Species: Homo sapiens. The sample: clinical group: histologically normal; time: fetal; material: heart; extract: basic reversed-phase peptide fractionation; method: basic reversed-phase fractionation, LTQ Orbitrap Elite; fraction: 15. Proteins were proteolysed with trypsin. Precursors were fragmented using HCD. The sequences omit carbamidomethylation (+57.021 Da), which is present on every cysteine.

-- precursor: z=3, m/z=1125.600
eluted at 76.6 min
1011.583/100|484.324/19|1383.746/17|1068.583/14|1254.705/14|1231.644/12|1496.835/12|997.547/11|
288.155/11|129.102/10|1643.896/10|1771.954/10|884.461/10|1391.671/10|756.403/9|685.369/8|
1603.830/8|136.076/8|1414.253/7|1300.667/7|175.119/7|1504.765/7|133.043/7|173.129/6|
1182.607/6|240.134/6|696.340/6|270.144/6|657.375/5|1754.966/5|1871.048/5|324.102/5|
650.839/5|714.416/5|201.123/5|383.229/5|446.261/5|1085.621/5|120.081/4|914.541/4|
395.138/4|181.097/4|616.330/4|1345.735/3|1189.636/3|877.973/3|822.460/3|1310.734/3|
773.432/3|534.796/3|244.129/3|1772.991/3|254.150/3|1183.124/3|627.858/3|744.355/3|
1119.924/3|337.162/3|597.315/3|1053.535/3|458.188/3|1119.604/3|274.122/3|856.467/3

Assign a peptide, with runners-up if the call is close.
SLSLFHAQLAYCIVQFLEKDPSLTEPVIR (0.99)

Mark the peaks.
F immonium at 120.081, C(cam) immonium at 133.043, Y immonium at 136.076, a2 at 173.129, y1 at 175.119, b2 at 201.123, internal-KD at 244.129, b3-H2O at 270.144, internal-CI at 274.122, b3 at 288.155, internal-YC at 324.102, internal-HAQ at 337.162, b4-H2O at 383.229, internal-AYC at 395.138, y4 at 484.324, b10^2 at 534.796, b11^2 at 616.330, y11^2 at 627.858, a6 at 657.375, b6 at 685.369, b12^2 at 696.340, y6 at 714.416, b7 at 756.403, y14^2 at 822.460, a8 at 856.467, y15-NH3^2 at 877.973, b8 at 884.461, y8 at 914.541, b9 at 997.547, y9 at 1011.583, b10 at 1068.583, precursor-H2O^3 at 1119.604, precursor-NH3^3 at 1119.924, b20^2 at 1182.607, y20^2 at 1189.636, b11 at 1231.644, y11 at 1254.705, y12 at 1383.746, b12 at 1391.671, y24^2 at 1414.253, y13 at 1496.835, b13 at 1504.765, b14 at 1603.830, y14 at 1643.896, y15 at 1771.954, y16 at 1871.048

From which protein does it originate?
Serine/threonine-protein phosphatase 2A 56 kDa regulatory subunit epsilon isoform (PPP2R5E, Q16537), residues 276 to 304.

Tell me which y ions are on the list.
y1, y4, y6, y8, y9, y11, y12, y13, y14, y15, y16, y20 and y24.

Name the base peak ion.
You are looking at y9 at m/z 1011.583, which corresponds to the last 9 residues (PSLTEPVIR), charge 1+.